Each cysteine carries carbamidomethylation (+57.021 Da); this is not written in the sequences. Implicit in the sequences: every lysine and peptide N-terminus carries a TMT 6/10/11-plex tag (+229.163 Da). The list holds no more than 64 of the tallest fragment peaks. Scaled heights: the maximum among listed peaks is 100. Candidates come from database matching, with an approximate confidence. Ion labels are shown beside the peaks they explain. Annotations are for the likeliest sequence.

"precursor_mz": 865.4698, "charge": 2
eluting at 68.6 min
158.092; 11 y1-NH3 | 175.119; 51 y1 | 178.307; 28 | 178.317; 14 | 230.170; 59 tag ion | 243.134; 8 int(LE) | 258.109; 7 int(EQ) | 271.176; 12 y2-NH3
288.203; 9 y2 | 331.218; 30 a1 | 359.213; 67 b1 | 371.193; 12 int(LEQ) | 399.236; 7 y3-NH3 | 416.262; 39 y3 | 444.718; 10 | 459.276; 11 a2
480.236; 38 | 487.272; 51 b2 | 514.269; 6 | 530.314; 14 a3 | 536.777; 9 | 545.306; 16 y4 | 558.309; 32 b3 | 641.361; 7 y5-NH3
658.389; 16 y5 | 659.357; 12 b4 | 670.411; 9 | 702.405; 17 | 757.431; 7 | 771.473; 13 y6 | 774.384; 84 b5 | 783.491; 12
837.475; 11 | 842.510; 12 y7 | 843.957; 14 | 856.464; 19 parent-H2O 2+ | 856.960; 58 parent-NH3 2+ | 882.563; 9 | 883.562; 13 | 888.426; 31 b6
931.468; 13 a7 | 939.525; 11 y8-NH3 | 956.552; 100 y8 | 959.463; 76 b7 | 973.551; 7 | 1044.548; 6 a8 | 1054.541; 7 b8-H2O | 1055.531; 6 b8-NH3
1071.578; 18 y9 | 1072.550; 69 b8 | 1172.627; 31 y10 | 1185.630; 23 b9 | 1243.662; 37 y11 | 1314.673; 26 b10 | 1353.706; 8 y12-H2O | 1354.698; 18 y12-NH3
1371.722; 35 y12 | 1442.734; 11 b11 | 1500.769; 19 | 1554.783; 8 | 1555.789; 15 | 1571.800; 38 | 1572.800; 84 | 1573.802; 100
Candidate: EQATDNAILEQIR
Certainty: 99%
Modified residues: only the fixed ones; Molecular formula: C70[13C]4H125N20[15N]O26; Precursor error: +2.4 ppm; Backbone bonds with an ion: 12 of 12

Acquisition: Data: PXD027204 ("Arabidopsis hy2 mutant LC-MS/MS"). Source organism: Arabidopsis thaliana. Sample conditions: strain: Col-4; material: seedlings; genotype: wild type; medium: half-strength Murashige and Skoog, 1% sucrose, agar; fraction: 5. The digestion used trypsin. Setup: Orbitrap Fusion Lumos, HCD.